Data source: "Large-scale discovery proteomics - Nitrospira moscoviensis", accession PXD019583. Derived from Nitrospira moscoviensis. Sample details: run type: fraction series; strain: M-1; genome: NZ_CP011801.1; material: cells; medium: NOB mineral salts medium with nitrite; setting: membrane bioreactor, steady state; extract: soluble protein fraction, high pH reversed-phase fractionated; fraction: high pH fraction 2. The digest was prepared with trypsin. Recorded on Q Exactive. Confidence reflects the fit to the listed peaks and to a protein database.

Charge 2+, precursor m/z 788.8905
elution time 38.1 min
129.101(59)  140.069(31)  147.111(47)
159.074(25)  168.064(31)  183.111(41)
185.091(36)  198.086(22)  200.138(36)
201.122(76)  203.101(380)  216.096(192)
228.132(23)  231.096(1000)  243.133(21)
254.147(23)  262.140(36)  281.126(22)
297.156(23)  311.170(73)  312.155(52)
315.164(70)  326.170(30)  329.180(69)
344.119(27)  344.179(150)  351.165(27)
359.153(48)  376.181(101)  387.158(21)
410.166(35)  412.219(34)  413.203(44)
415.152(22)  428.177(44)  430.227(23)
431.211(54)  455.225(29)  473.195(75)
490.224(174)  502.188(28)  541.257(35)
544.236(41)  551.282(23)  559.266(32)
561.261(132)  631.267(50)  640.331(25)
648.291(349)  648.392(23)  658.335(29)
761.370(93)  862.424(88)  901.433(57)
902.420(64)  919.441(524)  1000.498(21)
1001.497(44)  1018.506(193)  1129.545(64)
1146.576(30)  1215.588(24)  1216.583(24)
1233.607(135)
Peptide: TEISQVGTISANNDK (high)
Modifications: none
Calculated monoisotopic mass: 1575.7740 Da
Share of listed intensity explained: 92%
Bonds covered: 13 of 14
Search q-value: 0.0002
Protein: Chaperonin GroEL (groEL, A0A0K2G9S5)
Annotation: y1 (147.111); y2 (262.140); y3 (376.181); y4 (490.224); y5 (561.261); y6 (648.291); y7 (761.370); y8 (862.424); y9 (919.441); y10 (1018.506); y11 (1146.576); y12 (1233.607); b2 (231.096); b3 (344.179); b4 (431.211); b5 (559.266); b6 (658.335); y1-18 (129.101); y3-17 (359.153); y4-17 (473.195); y5-17 (544.236); y6-17 (631.267); y9-18 (901.433); y9-17 (902.420); y10-18 (1000.498); y10-17 (1001.497); y11-17 (1129.545); y12-18 (1215.588); y12-17 (1216.583); b3-18 (326.170); b4-18 (413.203); b5-18 (541.257); b6-18 (640.331); a2 (203.101); GT internal (159.074); IS-18 internal (183.111); SQ-18 internal (198.086); QV-28 internal (200.138); IS internal (201.122); SQ internal (216.096); QV internal (228.132); EI internal (243.133); SQV-18 internal (297.156); ISQ-18 internal (311.170); SQV internal (315.164); ISQ internal (329.180); NND internal (344.119); SANN internal (387.158); ANND internal (415.152)